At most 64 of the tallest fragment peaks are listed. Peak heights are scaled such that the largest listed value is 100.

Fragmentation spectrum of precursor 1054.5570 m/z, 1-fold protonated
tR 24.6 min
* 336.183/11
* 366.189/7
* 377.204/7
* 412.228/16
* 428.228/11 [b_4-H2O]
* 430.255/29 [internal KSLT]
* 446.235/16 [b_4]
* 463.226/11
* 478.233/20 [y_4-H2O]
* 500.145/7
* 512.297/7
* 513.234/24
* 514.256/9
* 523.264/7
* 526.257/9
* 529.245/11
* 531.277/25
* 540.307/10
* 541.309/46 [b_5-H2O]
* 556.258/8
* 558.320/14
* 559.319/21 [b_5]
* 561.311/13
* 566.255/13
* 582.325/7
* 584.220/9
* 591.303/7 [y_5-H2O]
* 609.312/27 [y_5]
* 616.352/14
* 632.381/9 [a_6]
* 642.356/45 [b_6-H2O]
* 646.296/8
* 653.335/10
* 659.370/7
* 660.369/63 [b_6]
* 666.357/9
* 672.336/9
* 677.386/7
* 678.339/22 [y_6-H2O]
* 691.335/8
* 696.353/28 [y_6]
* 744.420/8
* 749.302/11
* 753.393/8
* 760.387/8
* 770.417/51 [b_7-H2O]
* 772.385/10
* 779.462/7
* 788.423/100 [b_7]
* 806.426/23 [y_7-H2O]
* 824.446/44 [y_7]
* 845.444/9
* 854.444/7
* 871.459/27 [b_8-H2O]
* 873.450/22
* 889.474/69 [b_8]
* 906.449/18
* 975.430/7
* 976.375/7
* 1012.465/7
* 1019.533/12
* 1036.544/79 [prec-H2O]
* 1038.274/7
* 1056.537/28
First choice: VMKSLTQTF, probability 0.99
PTMs: none
Intensity explained: 61%
Bonds covered: 7 of 8
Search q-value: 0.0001
Protein: Deoxynucleotidyltransferase terminal-interacting protein 2 (DNTTIP2, Q5QJE6)
Protein positions: 359-367
Organism: Homo sapiens

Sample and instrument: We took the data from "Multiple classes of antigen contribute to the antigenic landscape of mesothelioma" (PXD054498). Sample species: Homo sapiens. Experimental condition: material: pleural effusion cells; clinical group: epithelioid malignant pleural mesothelioma; extract: HLA class I peptides (W6/32 immunoprecipitation). Measurement was carried out with no protease digestion. Instrument | Bruker Daltonics timsTOF series.